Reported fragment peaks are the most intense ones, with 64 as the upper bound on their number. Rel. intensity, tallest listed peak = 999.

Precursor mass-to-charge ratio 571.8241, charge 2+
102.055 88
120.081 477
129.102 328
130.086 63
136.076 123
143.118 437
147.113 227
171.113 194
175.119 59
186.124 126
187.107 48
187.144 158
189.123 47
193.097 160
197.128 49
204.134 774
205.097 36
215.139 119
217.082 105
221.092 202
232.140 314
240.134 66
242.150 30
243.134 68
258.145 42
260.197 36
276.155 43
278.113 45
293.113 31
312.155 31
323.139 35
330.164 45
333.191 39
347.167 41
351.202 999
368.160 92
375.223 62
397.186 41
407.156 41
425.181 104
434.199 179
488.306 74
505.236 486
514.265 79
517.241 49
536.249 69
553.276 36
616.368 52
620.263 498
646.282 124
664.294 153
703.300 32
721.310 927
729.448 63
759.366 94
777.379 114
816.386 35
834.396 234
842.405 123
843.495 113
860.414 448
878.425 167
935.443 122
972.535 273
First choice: AVENLQIVEK (0.99)
Modifications: none; Share of listed intensity explained: 19%; Bond coverage: 8 of 9; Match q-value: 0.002; Neutral mass: 1141.634 Da; Peptide ends: one end was not made by the enzyme
Assignments: 102.055 -> immonium E; 129.102 -> y(1)-H2O; 130.086 -> y(1)-NH3; 143.118 -> a(2); 147.113 -> y(1); 171.113 -> b(2); 258.145 -> y(2)-H2O; 276.155 -> y(2); 375.223 -> y(3); 488.306 -> y(4); 616.368 -> y(5); 729.448 -> y(6); 843.495 -> y(7); 972.535 -> y(8)

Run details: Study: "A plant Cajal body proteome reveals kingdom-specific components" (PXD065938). Sample from Nicotiana benthamiana. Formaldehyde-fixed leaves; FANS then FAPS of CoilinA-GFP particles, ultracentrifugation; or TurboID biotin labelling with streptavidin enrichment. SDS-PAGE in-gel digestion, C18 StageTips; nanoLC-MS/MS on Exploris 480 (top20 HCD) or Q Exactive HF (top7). Sample conditions: material: leaf nuclear fractions and isolated Cajal bodies; extract: fluorescence-activated sorted nuclei and particles, crosslink reversed; method: label-free, Orbitrap Exploris 480, top20 HCD; pooled peak list. Proteolysis: trypsin. Where isotope peaks gave a fragment's charge, it was converted to its singly charged m/z.